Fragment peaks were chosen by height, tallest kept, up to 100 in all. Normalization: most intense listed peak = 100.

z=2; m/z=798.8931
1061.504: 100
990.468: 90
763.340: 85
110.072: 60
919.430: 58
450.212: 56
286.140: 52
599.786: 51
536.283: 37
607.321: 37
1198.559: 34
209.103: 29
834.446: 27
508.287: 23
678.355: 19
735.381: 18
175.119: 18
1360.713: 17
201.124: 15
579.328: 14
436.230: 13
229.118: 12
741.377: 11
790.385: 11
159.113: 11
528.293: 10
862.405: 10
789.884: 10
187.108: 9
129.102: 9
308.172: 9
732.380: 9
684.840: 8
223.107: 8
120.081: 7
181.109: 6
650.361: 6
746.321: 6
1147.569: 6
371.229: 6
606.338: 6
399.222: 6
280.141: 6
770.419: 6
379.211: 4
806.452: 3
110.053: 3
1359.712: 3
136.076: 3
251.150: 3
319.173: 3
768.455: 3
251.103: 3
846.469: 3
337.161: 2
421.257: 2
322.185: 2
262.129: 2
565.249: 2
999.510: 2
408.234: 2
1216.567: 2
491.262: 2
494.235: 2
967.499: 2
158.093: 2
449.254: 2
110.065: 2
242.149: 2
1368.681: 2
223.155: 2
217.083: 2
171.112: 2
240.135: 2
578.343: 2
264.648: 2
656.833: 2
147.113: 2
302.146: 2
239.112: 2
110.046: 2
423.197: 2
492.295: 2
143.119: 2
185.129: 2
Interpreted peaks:
- 175.119: y1 +R
- 319.173: y3 +GS
- 450.212: y4 +M
- 565.249: y5 +D
- 763.340: y7 +PT
- 862.405: y8 +V
- 919.430: y9 +G
- 990.468: y10 +A
- 1061.504: y11 +A
- 1198.559: y12 +H
- 599.786: y12²⁺
- 1368.681: y14 +GL
- 684.840: y14²⁺
- 741.377: y15²⁺ +I
- 229.118: b2 +DI
- 286.140: b3 +G
- 399.222: b4 +L
- 536.283: b5 +H
- 607.321: b6 +A
- 678.355: b7 +A
- 735.381: b8 +G
- 834.446: b9 +V
- 1147.569: b12 +PTD
- 158.093: y1-NH3
- 302.146: y3-NH3
- 746.321: y7-NH3
- 423.197: y8-NH3²⁺
- 732.380: y15-H2O²⁺
- 201.124: a2
- 371.229: a4
- 508.287: a5
- 579.328: a6
- 650.361: a7
- 806.452: a9
- 789.884: precursor-H2O²⁺
- 790.385: precursor-NH3²⁺
- 143.119: internal IG-CO
- 171.112: internal IG
- 181.109: internal HA-CO
- 209.103: internal HA
- 217.083: internal TD
- 223.155: internal LH-CO
- 251.150: internal LH
- 280.141: internal HAA
- 308.172: internal GLH
- 322.185: internal LHA
- 337.161: internal HAAG
- 379.211: internal GLHA
- 421.257: internal IGLH
- 110.072: immonium H
Putative peptide: DIGLHAAGVPTDMGSR, high
Modifications: none | Elemental formula: C66H109N21O23S | Calculated monoisotopic mass: 1595.7726 Da | Precursor mass error: -0.6 ppm | Cleavages seen: 13 of 15 | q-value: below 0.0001 | Protein match: Amidase family protein (MXAN_2852, Q1D8G0) | Protein's organism: Myxococcus xanthus | Neutral mass: 1595.772 Da | Residues whose order the peaks leave open: P10-T11, G14-S15

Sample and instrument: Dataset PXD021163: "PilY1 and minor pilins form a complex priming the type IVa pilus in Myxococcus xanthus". The analysed material came from Myxococcus xanthus DK 1622. Sample details: strain: DK1622 derivative. Enzyme used for proteolysis: trypsin. Analysis was carried out on Q Exactive.